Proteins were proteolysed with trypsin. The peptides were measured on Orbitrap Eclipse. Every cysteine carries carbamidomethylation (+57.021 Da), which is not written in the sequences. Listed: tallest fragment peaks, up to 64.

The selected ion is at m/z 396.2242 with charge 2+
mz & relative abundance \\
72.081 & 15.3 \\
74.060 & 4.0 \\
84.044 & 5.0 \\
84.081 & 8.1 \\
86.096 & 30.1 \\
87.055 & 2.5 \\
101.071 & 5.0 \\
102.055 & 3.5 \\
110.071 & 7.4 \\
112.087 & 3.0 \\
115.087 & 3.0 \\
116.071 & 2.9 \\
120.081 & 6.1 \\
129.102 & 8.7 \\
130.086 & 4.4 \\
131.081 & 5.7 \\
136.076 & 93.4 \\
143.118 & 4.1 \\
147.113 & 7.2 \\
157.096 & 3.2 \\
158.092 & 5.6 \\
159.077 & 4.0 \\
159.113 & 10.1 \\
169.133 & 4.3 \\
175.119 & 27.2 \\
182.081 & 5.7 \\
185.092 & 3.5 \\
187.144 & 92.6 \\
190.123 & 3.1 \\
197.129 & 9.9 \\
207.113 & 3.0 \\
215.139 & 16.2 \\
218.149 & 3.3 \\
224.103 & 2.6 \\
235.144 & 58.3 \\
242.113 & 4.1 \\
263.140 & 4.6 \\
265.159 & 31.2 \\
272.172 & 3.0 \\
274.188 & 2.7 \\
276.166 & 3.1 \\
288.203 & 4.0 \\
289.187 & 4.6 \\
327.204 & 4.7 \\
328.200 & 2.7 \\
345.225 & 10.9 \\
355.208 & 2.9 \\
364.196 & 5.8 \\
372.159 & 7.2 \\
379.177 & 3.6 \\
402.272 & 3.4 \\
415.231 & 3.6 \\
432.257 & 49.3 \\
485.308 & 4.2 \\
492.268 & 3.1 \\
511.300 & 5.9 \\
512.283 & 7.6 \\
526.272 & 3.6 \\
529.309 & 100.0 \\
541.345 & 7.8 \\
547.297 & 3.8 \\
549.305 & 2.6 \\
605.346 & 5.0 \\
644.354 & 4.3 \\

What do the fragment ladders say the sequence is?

The neutral mass of the precursor (m/z 396.2242, 2+) is 790.434 Da.

y series from the C-terminal end, starting value H2O + H+ (19.018):
y1 175.119: +156.101 = R
y2 288.203: +113.084 = L/I
y3 345.225: +57.022 = G
y4 432.257: +87.032 = S
y5 529.309: +97.052 = P
MH+ minus the last y ion: 262.13 = a gap that could be V + Y

Partial sequence: <gap 262.13>PSGLR. I and L are not distinguished.

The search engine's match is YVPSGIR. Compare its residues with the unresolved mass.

The gap of 262.13 is YV, calculated 262.132.
Peptide mass: 790.434 Da (calculated).

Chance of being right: 0.99
Interpreted peaks: 529.309 [y5] | 136.076 [Imm-Y] | 235.144 [a2] | 432.257 [y4] | 265.159 [y5^2] | 86.096 [Imm-L/I] | 175.119 [y1] | 72.081 [Imm-V] | 345.225 [y3] | 197.129 [internal VP] | 512.283 [y5-NH3] | 511.300 [y5-H2O] | 158.092 [y1-NH3] | 263.140 [b2] | 169.133 [internal VP-CO] | 242.113 [internal PSG] | 288.203 [y2] | 415.231 [y4-NH3] | 185.092 [internal PS] | 157.096 [internal PS-CO] | 112.087 [Imm-R-NH3] | 328.200 [y3-NH3] | 224.103 [internal PSG-H2O]